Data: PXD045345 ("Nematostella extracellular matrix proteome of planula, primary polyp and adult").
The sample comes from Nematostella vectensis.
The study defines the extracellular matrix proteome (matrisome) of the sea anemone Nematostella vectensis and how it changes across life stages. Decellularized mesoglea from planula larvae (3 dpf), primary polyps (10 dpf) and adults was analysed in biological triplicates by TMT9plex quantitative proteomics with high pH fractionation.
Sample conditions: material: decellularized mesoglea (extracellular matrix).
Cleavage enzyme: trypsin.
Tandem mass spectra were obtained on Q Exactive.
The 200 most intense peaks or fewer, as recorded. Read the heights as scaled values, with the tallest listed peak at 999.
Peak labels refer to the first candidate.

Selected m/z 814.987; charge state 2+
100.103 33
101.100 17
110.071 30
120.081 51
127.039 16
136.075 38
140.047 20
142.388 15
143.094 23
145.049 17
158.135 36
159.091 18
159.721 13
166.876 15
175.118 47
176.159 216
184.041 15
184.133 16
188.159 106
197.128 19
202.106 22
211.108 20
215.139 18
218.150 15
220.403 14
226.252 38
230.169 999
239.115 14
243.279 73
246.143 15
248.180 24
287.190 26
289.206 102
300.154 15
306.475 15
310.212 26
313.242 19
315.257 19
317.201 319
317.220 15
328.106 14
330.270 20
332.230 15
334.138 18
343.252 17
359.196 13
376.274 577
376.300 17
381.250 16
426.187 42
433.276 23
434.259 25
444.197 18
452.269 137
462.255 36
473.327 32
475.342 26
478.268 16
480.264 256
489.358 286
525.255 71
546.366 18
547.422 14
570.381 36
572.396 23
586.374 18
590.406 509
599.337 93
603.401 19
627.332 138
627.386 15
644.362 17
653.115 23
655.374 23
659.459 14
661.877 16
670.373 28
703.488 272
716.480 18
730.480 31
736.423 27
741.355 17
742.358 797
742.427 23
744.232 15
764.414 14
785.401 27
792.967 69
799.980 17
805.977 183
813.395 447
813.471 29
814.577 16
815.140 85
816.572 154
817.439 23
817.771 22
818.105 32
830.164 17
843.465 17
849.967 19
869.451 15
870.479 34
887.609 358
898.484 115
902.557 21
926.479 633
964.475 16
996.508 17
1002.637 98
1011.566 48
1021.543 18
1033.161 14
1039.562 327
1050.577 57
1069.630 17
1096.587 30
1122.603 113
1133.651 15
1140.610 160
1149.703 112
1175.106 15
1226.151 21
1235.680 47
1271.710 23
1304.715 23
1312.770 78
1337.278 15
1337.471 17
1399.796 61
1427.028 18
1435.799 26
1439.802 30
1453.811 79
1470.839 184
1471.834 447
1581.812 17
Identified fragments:
  376.274 y1 +K[+229.1629]
  489.358 y2 +L
  590.406 y3 +T
  703.488 y4 +I
  887.609 y6 +AL
  1002.637 y7 +D
  1149.703 y8 +F
  1312.770 y9 +Y
  317.201 b1 +[+229.1629]-S
  480.264 b2 +Y
  627.332 b3 +F
  742.358 b4 +D
  926.479 b6 +AL
  1039.562 b7 +I
  1140.610 b8 +T
  572.396 y3-H2O
  462.255 b2-H2O
  1021.543 b7-H2O
  1122.603 b8-H2O
  1235.680 b9-H2O
  289.206 a1
  452.269 a2
  599.337 a3
  898.484 a6
  1011.566 a7
  805.977 prec-H2O++
  197.128 internal IT-H2O
  215.139 internal IT
  300.154 internal DAL
  334.138 internal FDA
  120.081 imm F
  136.075 imm Y
  230.169 cleaved tag
First choice: [+229.1629]-SYFDALITLK[+229.1629] (prob. 99%)
Molecular formula: C72[13C]8H127N13[15N]2O20 | Calculated mass: 1627.9591 Da | Share of listed intensity explained: 64% | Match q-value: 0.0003 | Protein's organism: Nematostella vectensis | Stretches of unproven order: A5-L6